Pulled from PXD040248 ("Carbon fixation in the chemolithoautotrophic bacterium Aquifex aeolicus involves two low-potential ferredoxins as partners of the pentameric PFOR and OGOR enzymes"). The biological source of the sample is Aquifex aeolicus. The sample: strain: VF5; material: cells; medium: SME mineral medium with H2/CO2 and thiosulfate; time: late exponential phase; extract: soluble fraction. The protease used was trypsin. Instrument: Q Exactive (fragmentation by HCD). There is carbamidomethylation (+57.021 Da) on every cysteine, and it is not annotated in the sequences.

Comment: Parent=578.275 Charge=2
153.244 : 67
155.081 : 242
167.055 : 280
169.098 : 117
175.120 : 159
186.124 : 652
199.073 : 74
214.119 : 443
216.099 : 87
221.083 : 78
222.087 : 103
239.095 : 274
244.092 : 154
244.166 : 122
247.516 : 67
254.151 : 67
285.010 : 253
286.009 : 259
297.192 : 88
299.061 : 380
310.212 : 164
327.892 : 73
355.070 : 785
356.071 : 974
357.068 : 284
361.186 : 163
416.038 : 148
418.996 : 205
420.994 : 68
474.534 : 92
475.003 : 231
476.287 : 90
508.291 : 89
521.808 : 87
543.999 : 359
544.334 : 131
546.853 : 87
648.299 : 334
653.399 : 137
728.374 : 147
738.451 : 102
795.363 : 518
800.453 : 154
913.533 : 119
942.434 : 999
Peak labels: 942.434 = y8, 186.124 = a2, 795.363 = y7, 214.119 = b2, 648.299 = y6, 361.186 = b3, 175.120 = y1
First choice: NVFFGSEAER
Confidence: good
PTMs: none | Elemental formula: C51H74N14O17 | Bonds covered: 4 of 9 | Species: Aquifex aeolicus | Measured neutral mass: 1154.535 Da | Stretches of unproven order: N1-V2, G5-E9